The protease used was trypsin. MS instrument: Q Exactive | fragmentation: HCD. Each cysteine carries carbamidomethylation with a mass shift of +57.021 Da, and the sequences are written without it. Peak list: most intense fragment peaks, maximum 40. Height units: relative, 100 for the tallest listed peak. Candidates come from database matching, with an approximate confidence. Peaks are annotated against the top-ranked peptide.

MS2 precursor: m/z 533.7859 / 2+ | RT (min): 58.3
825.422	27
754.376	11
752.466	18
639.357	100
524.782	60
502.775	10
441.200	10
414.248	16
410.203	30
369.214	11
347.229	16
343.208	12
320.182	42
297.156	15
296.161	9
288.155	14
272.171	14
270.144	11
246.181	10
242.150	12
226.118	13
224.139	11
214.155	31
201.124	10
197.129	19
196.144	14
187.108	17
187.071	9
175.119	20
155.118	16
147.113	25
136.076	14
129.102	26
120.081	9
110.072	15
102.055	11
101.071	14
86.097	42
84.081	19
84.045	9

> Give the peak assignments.
y1 +R	175.119
y2 +P	272.171
y3 +A	343.208
y4 +A	414.248
y6 +PQ	639.357
y6++	320.182
y8 +AD	825.422
b2 +QL	242.150
b2-H2O	224.139
b3-NH3	296.161
b4-H2O	410.203
a1	101.071
a2	214.155
precursor-H2O++	524.782
internal AD	187.071
internal PQ	226.118
internal PQA	297.156
Imm-Q-NH3	84.045
Imm-L/I	86.097

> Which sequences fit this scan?
1. QLADPQAAPR - 0.99

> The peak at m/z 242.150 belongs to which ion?
The signal at m/z 242.150 is annotated b2: the first 2 residues (QL), charge 1+.

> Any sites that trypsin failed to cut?
Missed cleavages: none.

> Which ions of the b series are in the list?
b2.